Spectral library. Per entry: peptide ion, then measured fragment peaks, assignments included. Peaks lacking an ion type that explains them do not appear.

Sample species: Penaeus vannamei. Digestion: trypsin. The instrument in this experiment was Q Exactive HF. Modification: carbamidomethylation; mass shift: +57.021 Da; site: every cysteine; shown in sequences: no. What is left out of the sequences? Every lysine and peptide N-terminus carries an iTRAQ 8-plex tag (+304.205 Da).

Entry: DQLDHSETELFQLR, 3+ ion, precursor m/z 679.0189
101.071 6 immonium Q
102.055 5 immonium E
110.072 100 immonium H
158.095 5 y1-NH3
175.119 33 y1
217.082 5 int. SE
225.099 14 int. HS
271.177 5 y2-NH3
288.204 6 y2
416.264 5 y3
420.238 41 b1
448.231 4 b5-H2O++
457.237 30 b5++
491.748 13 b6-H2O++
500.752 16 b6++
548.295 24 b2
556.270 8 b7-H2O++
563.331 15 y4
565.269 7 b7++
606.789 7 b8-H2O++
621.320 9 y10-H2O++
630.325 7 y10++
633.391 6 a3
661.391 12 b3
671.313 9 b9-H2O++
673.014 14 precursor-H2O+++
673.348 21 precursor-NH3+++
676.417 16 y5
736.860 5 b10++
776.409 58 b4
799.897 5 y13-NH3++
805.457 13 y6
906.507 24 y7
1035.551 23 y8
1104.573 4 y9-H2O
1105.568 5 y9-NH3
1122.580 37 y9
1259.644 6 y10
Estimated confidence: confident

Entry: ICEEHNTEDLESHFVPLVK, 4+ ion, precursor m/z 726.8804
102.055 5 immonium E
110.071 100 immonium H
305.209 18 tag ion
380.764 8 y4++
418.293 13 b1
451.315 80 y1
487.240 9 b5++
544.260 9 b6++
550.386 18 y2
594.781 5 b7++
633.619 17 b13+++
659.306 7 b8++
663.477 7 y3
682.640 6 b14+++
707.376 6 b3
716.816 28 b9++
760.521 63 y4
773.359 15 b10++
836.408 11 b4
837.881 25 b11++
859.592 7 y5
872.390 23 b12-H2O++
881.397 24 b12++
949.927 4 b13++
973.475 5 b5
Estimated confidence: confident

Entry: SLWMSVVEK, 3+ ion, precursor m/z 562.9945
102.055 24 immonium E
104.053 57 immonium M
159.091 100 immonium W
392.242 21 b1
433.263 8 y5++
451.315 95 y1
477.331 7 a2
487.315 16 b2-H2O
505.327 62 b2
580.359 59 y2
663.412 15 a3
679.427 52 y3
691.406 64 b3
822.446 16 b4
865.528 11 y5
891.468 49 b5-H2O
909.479 26 b5
1008.540 9 b6
Estimated confidence: confident

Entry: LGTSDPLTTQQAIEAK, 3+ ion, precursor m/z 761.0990
101.071 10 immonium Q
102.056 6 immonium E
294.181 12 int. PLT-H2O
312.193 10 int. PLT
358.173 9 int. TQQ
418.294 43 b1
451.314 100 y1
475.318 7 b2
522.359 38 y2
633.389 11 y3-H2O
651.397 41 y3
663.393 6 b4
764.481 35 y4
778.423 80 b5
835.520 23 y5
875.483 7 b6
946.556 7 y6-NH3
963.582 8 y6
988.562 33 b7
1071.599 12 b8-H2O
1089.610 13 b8
1172.647 6 b9-H2O
Estimated confidence: confident